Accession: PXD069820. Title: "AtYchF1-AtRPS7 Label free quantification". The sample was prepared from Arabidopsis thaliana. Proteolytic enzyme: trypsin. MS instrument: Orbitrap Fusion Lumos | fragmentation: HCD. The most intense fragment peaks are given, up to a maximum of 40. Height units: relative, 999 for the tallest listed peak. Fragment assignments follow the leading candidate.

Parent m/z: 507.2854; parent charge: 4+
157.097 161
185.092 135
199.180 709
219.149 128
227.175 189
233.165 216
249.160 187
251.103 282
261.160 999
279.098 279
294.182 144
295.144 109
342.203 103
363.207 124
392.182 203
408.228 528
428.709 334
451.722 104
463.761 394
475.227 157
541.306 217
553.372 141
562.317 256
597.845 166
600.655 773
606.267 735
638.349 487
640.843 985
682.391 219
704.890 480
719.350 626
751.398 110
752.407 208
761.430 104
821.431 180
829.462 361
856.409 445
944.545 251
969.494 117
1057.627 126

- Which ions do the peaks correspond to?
  475.227 -> y(4)+, 606.267 -> y(5)+ +M, 719.350 -> y(6)+ +I, 856.409 -> y(7)+ +H, 428.709 -> y(7)++, 969.494 -> y(8)+ +I, 640.843 -> y(11)++ +PTL, 704.890 -> y(12)++ +K, 761.430 -> y(13)++ +I, 562.317 -> y(14)+++ +Y, 600.655 -> y(15)+++ +D, 638.349 -> y(16)+++ +L, 227.175 -> b(2)+ +LL, 342.203 -> b(3)+ +D, 944.545 -> b(8)+, 1057.627 -> b(9)+ +L, 199.180 -> a(2)+, 251.103 -> internal-DY-CO, 279.098 -> internal-DY, 392.182 -> internal-LDY

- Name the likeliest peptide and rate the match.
  LLDYIKPTLIHIMENGR
Match probability: 0.99

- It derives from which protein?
  ABC transporter I family member 6, chloroplastic (ABCI6, Q9CAF5), residues 299 to 315; the same sequence is also encoded elsewhere (other genes: 3).

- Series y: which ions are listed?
  y4, y5, y6, y7, y8, y11, y12, y13, y14, y15 and y16.